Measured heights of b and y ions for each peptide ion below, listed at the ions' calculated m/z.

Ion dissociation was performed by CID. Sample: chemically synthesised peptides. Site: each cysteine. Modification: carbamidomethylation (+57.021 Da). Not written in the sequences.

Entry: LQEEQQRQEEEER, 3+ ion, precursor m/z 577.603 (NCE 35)
175.119 ... 1 = y1
242.150 ... 10 = b2
304.162 ... 3 = y2
371.193 ... 2 = b3
433.204 ... 2 = y3
456.730 ... 2 = b7++
488.228 ... 5 = y7++
500.235 ... 2 = b4
520.760 ... 3 = b8++
552.257 ... 3 = y8++
562.247 ... 5 = y4
616.287 ... 4 = y9++
680.808 ... 13 = y10++
691.289 ... 2 = y5
714.323 ... 2 = b11++
745.329 ... 100 = y11++
809.359 ... 8 = y12++
912.453 ... 3 = b7

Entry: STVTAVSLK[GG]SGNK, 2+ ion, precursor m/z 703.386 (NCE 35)
261.156 ... 4 = y2
288.155 ... 1 = b3
318.177 ... 8 = y3
389.203 ... 6 = b4
405.209 ... 33 = y4
424.235 ... 22 = y7++
460.240 ... 9 = b5
473.769 ... 2 = y8++
501.285 ... 1 = b9++
509.288 ... 2 = y9++
559.309 ... 26 = b6
609.346 ... 19 = y11++
630.333 ... 7 = b12++
646.341 ... 23 = b7
647.347 ... 47 = y5
659.870 ... 3 = y12++
759.425 ... 4 = b8
760.431 ... 25 = y6
847.463 ... 100 = y7
946.532 ... 55 = y8
1001.563 ... 17 = b9
1017.569 ... 23 = y9
1088.595 ... 5 = b10
1118.616 ... 19 = y10
1145.616 ... 3 = b11
1217.685 ... 1 = y11
1259.659 ... 6 = b12

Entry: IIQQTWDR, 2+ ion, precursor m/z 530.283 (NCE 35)
175.119 ... 3 = y1
227.175 ... 21 = b2
289.140 ... 7 = y4++
290.146 ... 4 = y2
355.234 ... 4 = b3
417.199 ... 27 = y6++
473.741 ... 7 = y7++
476.225 ... 11 = y3
483.293 ... 4 = b4
577.273 ... 10 = y4
584.340 ... 3 = b5
705.331 ... 16 = y5
770.420 ... 2 = b6
833.390 ... 100 = y6
885.446 ... 4 = b7
946.474 ... 4 = y7

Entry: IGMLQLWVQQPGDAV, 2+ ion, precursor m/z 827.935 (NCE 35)
415.237 ... 3 = b4
458.225 ... 62 = y5
543.296 ... 8 = b5
586.283 ... 24 = y6
656.380 ... 29 = b6
714.342 ... 50 = y7
813.410 ... 39 = y8
842.459 ... 38 = b7
941.528 ... 50 = b8
999.489 ... 28 = y9
1069.586 ... 37 = b9
1112.573 ... 9 = y10
1197.645 ... 100 = b10
1240.632 ... 4 = y11
1351.719 ... 2 = b12
1353.716 ... 1 = y12
1466.746 ... 3 = b13

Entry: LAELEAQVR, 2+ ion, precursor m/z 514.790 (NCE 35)
175.119 ... 10 = y1
185.128 ... 30 = b2
274.187 ... 31 = y2
301.666 ... 2 = y5++
314.171 ... 42 = b3
358.208 ... 1 = y6++
402.246 ... 32 = y3
422.730 ... 28 = y7++
427.255 ... 36 = b4
458.248 ... 4 = y8++
473.283 ... 87 = y4
556.298 ... 35 = b5
602.326 ... 100 = y5
627.335 ... 15 = b6
715.410 ... 63 = y6
755.393 ... 13 = b7
844.452 ... 63 = y7
854.462 ... 12 = b8
915.489 ... 9 = y8

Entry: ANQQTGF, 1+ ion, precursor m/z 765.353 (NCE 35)
314.146 ... 20 = b3
324.155 ... 10 = y3
442.204 ... 35 = b4
452.214 ... 15 = y4
543.252 ... 100 = b5
580.273 ... 26 = y5
600.274 ... 73 = b6
694.315 ... 18 = y6

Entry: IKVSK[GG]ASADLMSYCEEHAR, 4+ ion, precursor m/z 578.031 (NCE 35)
175.119 ... 1 = y1
214.647 ... 1 = b4++
242.186 ... 12 = b2
246.156 ... 3 = y2
256.632 ... 1 = y4++
276.836 ... 2 = b7+++
300.515 ... 3 = b8+++
335.716 ... 3 = b5++
341.255 ... 4 = b3
351.147 ... 2 = y8+++
371.235 ... 10 = b6++
376.552 ... 2 = b10+++
383.215 ... 8 = y3
394.827 ... 6 = y9+++
401.169 ... 11 = y6++
414.751 ... 19 = b7++
420.232 ... 1 = b11+++
428.287 ... 8 = b4
432.522 ... 5 = y10+++
449.243 ... 4 = b12+++
450.269 ... 24 = b8++
470.864 ... 3 = y11+++
482.701 ... 14 = y7++
494.543 ... 8 = y12+++
503.597 ... 4 = b13+++
507.783 ... 14 = b9++
512.258 ... 9 = y4
523.554 ... 8 = y13+++
526.217 ... 61 = y8++
547.233 ... 14 = y14+++
564.325 ... 53 = b10++
591.737 ... 83 = y9++
599.955 ... 3 = b15+++
627.945 ... 7 = y15+++
629.845 ... 10 = b11++
641.300 ... 8 = y5
642.969 ... 6 = b16+++
648.279 ... 25 = y10++
656.956 ... 19 = y16+++
670.425 ... 8 = b5
673.361 ... 11 = b12++
688.656 ... 6 = b17+++
689.979 ... 27 = y17+++
705.792 ... 100 = y11++
712.335 ... 2 = b18+++
732.677 ... 28 = y18+++
741.462 ... 56 = b6
754.893 ... 4 = b13++
784.827 ... 51 = y13++
801.331 ... 9 = y6
820.346 ... 27 = y14++
828.494 ... 4 = b7
834.908 ... 2 = b14++
899.531 ... 3 = b8
941.415 ... 2 = y15++
964.394 ... 4 = y7
984.931 ... 1 = y16++
1014.558 ... 3 = b9
1051.426 ... 3 = y8
1127.642 ... 1 = b10

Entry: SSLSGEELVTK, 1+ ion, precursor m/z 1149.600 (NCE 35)
347.229 ... 15 = y3
375.187 ... 5 = b4
432.209 ... 3 = b5
460.313 ... 80 = y4
561.251 ... 18 = b6
589.356 ... 86 = y5
690.294 ... 48 = b7
718.398 ... 15 = y6
775.420 ... 72 = y7
803.378 ... 98 = b8
862.452 ... 80 = y8
902.447 ... 100 = b9
975.536 ... 55 = y9
1003.494 ... 46 = b10
1062.568 ... 6 = y10

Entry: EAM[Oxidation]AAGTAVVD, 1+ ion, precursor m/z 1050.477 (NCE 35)
490.197 ... 4 = b5
547.218 ... 5 = b6
561.288 ... 4 = y6
632.325 ... 3 = y7
648.266 ... 4 = b7
703.362 ... 4 = y8
719.303 ... 36 = b8
818.371 ... 93 = b9
850.398 ... 4 = y9
917.440 ... 100 = b10

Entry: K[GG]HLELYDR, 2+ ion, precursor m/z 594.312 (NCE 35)
175.119 ... 8 = y1
290.146 ... 6 = y2
380.204 ... 52 = b2
449.743 ... 3 = b6++
453.209 ... 21 = y3
473.243 ... 37 = y7++
493.288 ... 29 = b3
507.256 ... 7 = b7++
566.293 ... 45 = y4
622.331 ... 15 = b4
695.336 ... 46 = y5
735.415 ... 13 = b5
808.420 ... 100 = y6
898.478 ... 9 = b6
945.479 ... 24 = y7
1013.505 ... 24 = b7

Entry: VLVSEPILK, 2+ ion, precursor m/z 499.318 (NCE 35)
213.160 ... 40 = b2
312.228 ... 11 = b3
393.242 ... 10 = y7++
399.260 ... 3 = b4
449.784 ... 4 = y8++
470.334 ... 5 = y4
528.303 ... 2 = b5
599.376 ... 6 = y5
686.408 ... 38 = y6
785.477 ... 100 = y7
851.524 ... 2 = b8
898.561 ... 2 = y8

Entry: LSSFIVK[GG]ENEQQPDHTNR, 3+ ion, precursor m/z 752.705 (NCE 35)
288.155 ... 1 = b3
289.162 ... 1 = y2
370.178 ... 7 = y6++
390.210 ... 8 = y3
434.207 ... 4 = y7++
435.224 ... 9 = b4
445.261 ... 2 = b7++
498.236 ... 6 = y8++
509.782 ... 2 = b8++
527.268 ... 12 = y4
548.308 ... 9 = b5
562.758 ... 4 = y9++
566.803 ... 4 = b9++
619.779 ... 16 = y10++
631.325 ... 3 = b10++
642.295 ... 5 = y5
647.376 ... 7 = b6
684.300 ... 32 = y11++
695.354 ... 12 = b11++
739.348 ... 31 = y6
805.369 ... 100 = y12++
854.904 ... 96 = y13++
865.423 ... 3 = b14++
867.407 ... 7 = y7
889.514 ... 9 = b7
911.446 ... 47 = y14++
933.953 ... 3 = b15++
984.980 ... 32 = y15++
995.465 ... 4 = y8
1018.557 ... 5 = b8
1028.496 ... 25 = y16++
1072.012 ... 12 = y17++
1124.508 ... 1 = y9
1132.600 ... 2 = b9
1238.551 ... 1 = y10
1261.642 ... 2 = b10
1367.594 ... 1 = y11
1389.701 ... 1 = b11
1517.759 ... 2 = b12

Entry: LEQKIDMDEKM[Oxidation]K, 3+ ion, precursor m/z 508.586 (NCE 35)
211.625 ... 2 = y3++
243.134 ... 33 = b2
276.147 ... 19 = y4++
294.148 ... 5 = y2
333.660 ... 4 = y5++
364.203 ... 4 = b6++
371.193 ... 5 = b3
399.180 ... 100 = y6++
422.243 ... 32 = y3
456.694 ... 5 = y7++
487.237 ... 96 = b8++
499.287 ... 9 = b4
551.286 ... 14 = y4
577.283 ... 30 = y9++
612.372 ... 5 = b5
615.805 ... 2 = b10++
641.312 ... 84 = y10++
666.313 ... 19 = y5
689.323 ... 6 = b11++
705.834 ... 58 = y11++
727.398 ... 52 = b6
797.353 ... 9 = y6
858.439 ... 4 = b7
912.380 ... 6 = y7
973.466 ... 14 = b8
1025.464 ... 4 = y8
1102.509 ... 1 = b9
1230.604 ... 1 = b10

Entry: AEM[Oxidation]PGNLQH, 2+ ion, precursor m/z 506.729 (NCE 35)
156.077 ... 1 = y1
201.087 ... 3 = b2
256.135 ... 2 = y4++
284.135 ... 2 = y2
348.122 ... 27 = b3
397.219 ... 7 = y3
406.690 ... 76 = y7++
445.175 ... 2 = b4
471.211 ... 3 = y8++
568.284 ... 1 = y5
616.240 ... 4 = b6
665.337 ... 100 = y6
729.324 ... 2 = b7
812.372 ... 10 = y7
857.382 ... 3 = b8